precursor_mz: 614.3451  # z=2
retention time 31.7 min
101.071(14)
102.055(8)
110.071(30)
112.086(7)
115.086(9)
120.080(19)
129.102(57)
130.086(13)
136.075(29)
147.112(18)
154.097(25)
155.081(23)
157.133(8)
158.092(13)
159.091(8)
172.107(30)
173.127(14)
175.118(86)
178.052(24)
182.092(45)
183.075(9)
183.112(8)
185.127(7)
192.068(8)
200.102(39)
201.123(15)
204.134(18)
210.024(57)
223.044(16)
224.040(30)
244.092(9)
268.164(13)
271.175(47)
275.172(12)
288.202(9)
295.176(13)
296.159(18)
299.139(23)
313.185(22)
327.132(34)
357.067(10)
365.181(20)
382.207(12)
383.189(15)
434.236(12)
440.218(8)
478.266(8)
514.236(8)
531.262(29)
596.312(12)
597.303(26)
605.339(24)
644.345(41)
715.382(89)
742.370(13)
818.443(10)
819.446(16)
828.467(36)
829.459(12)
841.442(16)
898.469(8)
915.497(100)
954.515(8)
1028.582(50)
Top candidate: QAISLAINNQR [99%]
Modifications: none; Monoisotopic mass: 1226.6731 Da; Mass error: +2.0 ppm; Explained intensity: 52%; Observed mass: 1226.676 Da; Residues the ladder does not order: Q1-A2, N8-Q10
Annotation: y1 at 175.118, y4 at 531.262, y5 at 644.345, y6 at 715.382, y7 at 828.467, y8 at 915.497, y9 at 1028.582, b2 at 200.102, b3 at 313.185, y1-NH3 at 158.092, y4-NH3 at 514.236, y8-NH3 at 898.469, b2-H2O at 182.092, b2-NH3 at 183.075, b3-H2O at 295.176, b3-NH3 at 296.159, b4-H2O at 382.207, b4-NH3 at 383.189, a1 at 101.071, a2 at 172.107, precursor-H2O++ at 605.339, internal AI-CO at 157.133, internal IS-CO at 173.127, internal IS-H2O at 183.112, internal AI at 185.127, internal IS at 201.123, Imm-R-NH3 at 112.086

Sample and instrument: The protease here was trypsin. Instrument = Q Exactive HF.